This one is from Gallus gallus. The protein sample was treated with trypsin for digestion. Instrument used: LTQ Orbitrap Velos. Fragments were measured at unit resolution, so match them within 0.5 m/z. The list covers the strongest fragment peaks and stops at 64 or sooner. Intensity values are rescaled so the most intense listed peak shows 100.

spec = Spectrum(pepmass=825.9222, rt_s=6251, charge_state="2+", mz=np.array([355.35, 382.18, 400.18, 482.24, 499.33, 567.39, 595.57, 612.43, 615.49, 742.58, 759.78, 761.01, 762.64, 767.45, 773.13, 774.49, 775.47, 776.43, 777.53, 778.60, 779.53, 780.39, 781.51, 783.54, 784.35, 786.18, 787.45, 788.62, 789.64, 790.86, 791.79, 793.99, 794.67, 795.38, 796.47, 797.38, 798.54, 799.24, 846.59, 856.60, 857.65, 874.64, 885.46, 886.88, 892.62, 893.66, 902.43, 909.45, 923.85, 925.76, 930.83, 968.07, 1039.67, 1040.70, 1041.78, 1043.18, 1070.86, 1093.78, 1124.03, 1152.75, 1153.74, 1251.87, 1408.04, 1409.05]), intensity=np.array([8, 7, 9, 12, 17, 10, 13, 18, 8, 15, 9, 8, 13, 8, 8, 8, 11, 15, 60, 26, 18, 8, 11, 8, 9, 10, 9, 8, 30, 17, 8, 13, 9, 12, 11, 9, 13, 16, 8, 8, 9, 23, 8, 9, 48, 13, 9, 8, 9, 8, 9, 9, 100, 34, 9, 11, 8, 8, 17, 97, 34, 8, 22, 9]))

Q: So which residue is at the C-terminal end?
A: Lysine (K)

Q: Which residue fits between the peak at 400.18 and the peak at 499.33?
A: The step is 99.15; valine (V) has residue mass 99.07 and matches it.

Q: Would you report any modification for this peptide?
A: No, none to report.

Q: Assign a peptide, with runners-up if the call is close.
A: VEGNVIFDPSSYVPK
Conf.: 99%

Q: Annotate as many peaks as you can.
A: 382.18 b4-H2O, 400.18 b4, 499.33 b5, 612.43 b6, 742.58 b7-NH3, 767.45 y14-H2O 2+, 776.43 y14 2+, 777.53 y7, 778.60 y7 isotope, 846.59 a8, 856.60 b8-H2O, 874.64 b8, 892.62 y8, 893.66 y8 isotope, 1039.67 y9, 1040.70 y9 isotope, 1152.75 y10, 1153.74 y10 isotope, 1251.87 y11

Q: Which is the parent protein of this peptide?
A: Apolipoprotein B (APOB, A0A8V0XV56), residues 647 to 661.

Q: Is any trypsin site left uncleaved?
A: Zero missed sites.